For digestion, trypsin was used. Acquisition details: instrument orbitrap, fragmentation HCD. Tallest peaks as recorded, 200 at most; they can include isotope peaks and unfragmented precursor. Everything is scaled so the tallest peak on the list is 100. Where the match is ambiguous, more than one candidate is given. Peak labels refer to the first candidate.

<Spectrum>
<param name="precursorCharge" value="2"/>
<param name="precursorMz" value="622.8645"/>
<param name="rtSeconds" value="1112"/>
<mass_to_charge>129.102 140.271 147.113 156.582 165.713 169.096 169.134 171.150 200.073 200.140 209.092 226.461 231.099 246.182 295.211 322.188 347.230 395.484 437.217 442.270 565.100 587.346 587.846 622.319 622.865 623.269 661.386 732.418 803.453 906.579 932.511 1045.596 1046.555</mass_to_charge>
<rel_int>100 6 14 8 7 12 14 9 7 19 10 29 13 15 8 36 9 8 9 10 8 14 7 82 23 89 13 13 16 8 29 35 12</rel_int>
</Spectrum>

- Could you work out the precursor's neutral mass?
  First m/z − 1.00728, then × 2: 1243.714 Da.

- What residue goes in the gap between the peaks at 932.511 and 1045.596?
  The observed gap, 113.085, agrees with the residue mass of leucine or isoleucine (L/I), 113.084.

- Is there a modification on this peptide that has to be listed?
  No.

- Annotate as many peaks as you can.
  147.11: y1 +K, 246.18: y2 +V, 347.23: y3 +T, 661.39: y7, 732.42: y8 +A, 803.45: y9 +A, 932.51: y10 +E, 1045.60: y11 +L, 587.35: y12++ +K, 200.14: b2 +AK, 442.27: b4 +LE, 129.10: y1-H2O, 322.19: y7-H2O++, 295.21: b3-H2O, 622.87: parent++, 587.85: y12++ isotope

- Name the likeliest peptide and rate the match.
  AKLEAAGASVTVK (99%)

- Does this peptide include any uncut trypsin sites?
  1 missed: after K2.

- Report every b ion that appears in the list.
  b2 and b4.

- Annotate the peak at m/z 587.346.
  The signal at m/z 587.346 is annotated y12++: the last 12 residues (KLEAAGASVTVK), charge 2+.

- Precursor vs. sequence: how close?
  theoretical_mz=622.8641; error=+0.7 ppm.